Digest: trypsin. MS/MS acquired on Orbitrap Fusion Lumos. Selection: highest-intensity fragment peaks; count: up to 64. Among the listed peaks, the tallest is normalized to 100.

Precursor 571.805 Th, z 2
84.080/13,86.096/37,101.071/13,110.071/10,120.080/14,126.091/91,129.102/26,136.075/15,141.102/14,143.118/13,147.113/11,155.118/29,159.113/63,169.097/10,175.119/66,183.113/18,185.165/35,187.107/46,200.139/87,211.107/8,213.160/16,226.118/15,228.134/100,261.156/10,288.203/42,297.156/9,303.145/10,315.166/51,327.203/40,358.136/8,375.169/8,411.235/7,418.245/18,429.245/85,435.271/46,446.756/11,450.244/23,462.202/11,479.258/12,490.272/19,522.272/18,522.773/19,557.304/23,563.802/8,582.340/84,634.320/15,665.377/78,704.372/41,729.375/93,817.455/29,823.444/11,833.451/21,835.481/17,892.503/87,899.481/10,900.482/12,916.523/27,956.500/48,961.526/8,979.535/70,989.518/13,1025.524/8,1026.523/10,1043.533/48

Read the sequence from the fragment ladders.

Precursor at m/z 571.805 and 2+, hence neutral mass 1141.595 Da.

y series, read from the C-terminus, starting from water plus a proton (19.018):
y1 175.119: +156.101 = R
y2 288.203: +113.084 = L/I
y3 435.271: +147.068 = F
y4 582.340: +147.069 = F
y5 729.375: +147.035 = M(+15.99)
y ion 899.481: +170.106 = a mass that would fit A + V, or G + L/I
y ion 956.500: +57.019 = G
y ion 1043.533: +87.033 = S
Difference between MH+ and the last y ion: 99.07 = V

These steps get as far as VSG[170.106 Da]M[+15.9949]FFLR, leaving the gaps open. I and L are not distinguished.

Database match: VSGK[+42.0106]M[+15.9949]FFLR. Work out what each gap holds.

K[+42.0106] accounts for the 170.106 gap (calc. 170.106).
Whole peptide: calculated 1141.595 Da, measured 1141.595.

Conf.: 0.90
Annotated peaks:
m/z 175.119: y1 +R
m/z 288.203: y2 +L
m/z 435.271: y3 +F
m/z 582.340: y4 +F
m/z 729.375: y5 +M[+15.9949]
m/z 899.481: y6 +K[+42.0106]
m/z 450.244: y6 2+
m/z 956.500: y7 +G
m/z 1043.533: y8 +S
m/z 522.272: y8 2+
m/z 187.107: b2 +VS
m/z 418.245: y3-NH3
m/z 665.377: y5-CH4SO
m/z 835.481: y6-CH4SO
m/z 892.503: y7-CH4SO
m/z 979.535: y8-CH4SO
m/z 1025.524: y8-H2O
m/z 490.272: y8-CH4SO 2+
m/z 169.097: b2-H2O
m/z 226.118: b3-H2O
m/z 159.113: a2
m/z 297.156: SGK[+42.0106]-H2O internal
m/z 315.166: SGK[+42.0106] internal
m/z 375.169: GK[+42.0106]M[+15.9949] internal
m/z 462.202: SGK[+42.0106]M[+15.9949] internal
m/z 86.096: immonium L/I
m/z 120.080: immonium F
m/z 126.091: immonium K(ac)-NH3
m/z 143.118: immonium K(ac)
m/z 522.773: y8 2+ iso1
m/z 1026.523: y8-H2O iso1